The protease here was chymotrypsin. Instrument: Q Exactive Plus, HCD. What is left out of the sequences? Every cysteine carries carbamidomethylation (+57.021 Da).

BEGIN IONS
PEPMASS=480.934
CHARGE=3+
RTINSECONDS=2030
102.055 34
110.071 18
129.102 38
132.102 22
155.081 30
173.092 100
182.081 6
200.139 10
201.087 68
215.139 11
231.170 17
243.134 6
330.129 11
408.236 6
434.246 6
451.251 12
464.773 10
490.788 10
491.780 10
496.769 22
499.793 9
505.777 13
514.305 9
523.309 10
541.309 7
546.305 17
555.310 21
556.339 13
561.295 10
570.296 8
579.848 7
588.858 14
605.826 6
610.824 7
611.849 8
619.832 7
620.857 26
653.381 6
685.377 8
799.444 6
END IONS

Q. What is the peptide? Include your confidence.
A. AEELAKHGM(ox)KVVL - high, 99%

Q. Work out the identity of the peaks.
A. 132.102 [y1] | 231.170 [y2] | 799.444 [y7] | 499.793 [y9^2+] | 556.339 [y10^2+] | 620.857 [y11^2+] | 685.377 [y12^2+] | 201.087 [b2] | 330.129 [b3] | 588.858 [y11-CH4SO^2+] | 611.849 [y11-H2O^2+] | 653.381 [y12-CH4SO^2+] | 173.092 [a2] | 200.139 [internal-AK] | 215.139 [internal-EL-CO] | 243.134 [internal-EL] | 102.055 [imm. E] | 110.071 [imm. H]